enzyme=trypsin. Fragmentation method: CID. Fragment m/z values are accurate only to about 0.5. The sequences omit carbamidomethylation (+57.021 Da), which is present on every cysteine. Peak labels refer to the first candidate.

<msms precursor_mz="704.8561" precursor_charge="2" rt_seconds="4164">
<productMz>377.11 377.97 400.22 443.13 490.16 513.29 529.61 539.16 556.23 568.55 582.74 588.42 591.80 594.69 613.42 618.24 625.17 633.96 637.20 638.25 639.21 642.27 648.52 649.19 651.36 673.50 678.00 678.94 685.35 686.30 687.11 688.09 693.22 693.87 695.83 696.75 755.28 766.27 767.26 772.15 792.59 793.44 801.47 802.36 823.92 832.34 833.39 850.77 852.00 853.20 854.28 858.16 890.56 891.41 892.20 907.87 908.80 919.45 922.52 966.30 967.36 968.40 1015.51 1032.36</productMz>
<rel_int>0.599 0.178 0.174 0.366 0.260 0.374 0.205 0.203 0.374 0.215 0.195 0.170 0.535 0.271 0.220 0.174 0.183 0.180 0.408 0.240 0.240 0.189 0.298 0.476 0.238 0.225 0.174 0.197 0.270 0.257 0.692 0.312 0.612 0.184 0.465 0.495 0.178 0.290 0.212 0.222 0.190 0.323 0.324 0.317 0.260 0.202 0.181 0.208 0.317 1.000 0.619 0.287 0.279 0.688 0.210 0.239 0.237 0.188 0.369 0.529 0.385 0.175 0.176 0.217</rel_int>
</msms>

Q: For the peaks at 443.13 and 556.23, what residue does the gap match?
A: A residue mass of 113.08, that of leucine or isoleucine (L/I), matches the observed gap of 113.10.

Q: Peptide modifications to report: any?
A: No, there is none to report.

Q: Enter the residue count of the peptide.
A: Length: 12 residues.

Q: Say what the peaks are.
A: 853.20: y_7, 854.28: y_7 13C, 377.11: y_3, 966.30: y_8, 695.83: p-H2O++, 637.20: y_5, 967.36: y_8 13C, 556.23: b_5, 443.13: b_4, 766.27: y_6, 490.16: y_4, 1032.36: b_9, 539.16: b_5-NH3, 919.45: b_8, 625.17: b_6-H2O, 377.97: y_3 13C, 755.28: b_7-NH3

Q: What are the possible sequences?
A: NTNLLSEFISDR
Estimated probability: 99%

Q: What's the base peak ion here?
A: At m/z 853.20: y_7, corresponding to the last 7 residues (SEFISDR), charge 1+.